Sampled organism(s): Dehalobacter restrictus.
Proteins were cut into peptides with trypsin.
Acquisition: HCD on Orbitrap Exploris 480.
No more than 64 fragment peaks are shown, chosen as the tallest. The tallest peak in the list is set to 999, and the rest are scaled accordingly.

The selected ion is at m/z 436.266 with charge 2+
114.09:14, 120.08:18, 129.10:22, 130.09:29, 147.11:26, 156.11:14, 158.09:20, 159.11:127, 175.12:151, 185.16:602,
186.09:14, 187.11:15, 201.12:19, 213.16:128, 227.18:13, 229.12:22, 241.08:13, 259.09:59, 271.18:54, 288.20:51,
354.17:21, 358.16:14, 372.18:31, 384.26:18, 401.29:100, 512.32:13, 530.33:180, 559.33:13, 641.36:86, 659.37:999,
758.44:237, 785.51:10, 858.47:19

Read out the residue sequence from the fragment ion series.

Given a precursor m/z of 436.266 and a charge of 2+, the neutral mass equals 870.517 Da.

The y-ion series, read from the C-terminus, with a start of 19.018 (water plus a proton):
y1 175.12: +156.10 = R
y2 288.20: +113.08 = L/I
y3 401.29: +113.09 = L/I
y4 530.33: +129.04 = E
y5 659.37: +129.04 = E
y6 758.44: +99.07 = V
Remainder from the last y ion to MH+: 113.08 = L/I

Calculated mass 870.517 Da; matched peptide LVEEILR. The mass differences alone cannot distinguish L from I.

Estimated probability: 99%
Annotation: 175.12 -> y1, 288.20 -> y2, 401.29 -> y3, 530.33 -> y4, 659.37 -> y5, 758.44 -> y6, 213.16 -> b2, 158.09 -> y1-NH3, 271.18 -> y2-NH3, 384.26 -> y3-NH3, 512.32 -> y4-H2O, 641.36 -> y5-H2O, 185.16 -> a2, 201.12 -> int. VE-CO, 227.18 -> int. IL, 229.12 -> int. VE, 241.08 -> int. EE-H2O, 259.09 -> int. EE, 354.17 -> int. EEI-H2O, 358.16 -> int. VEE, 372.18 -> int. EEI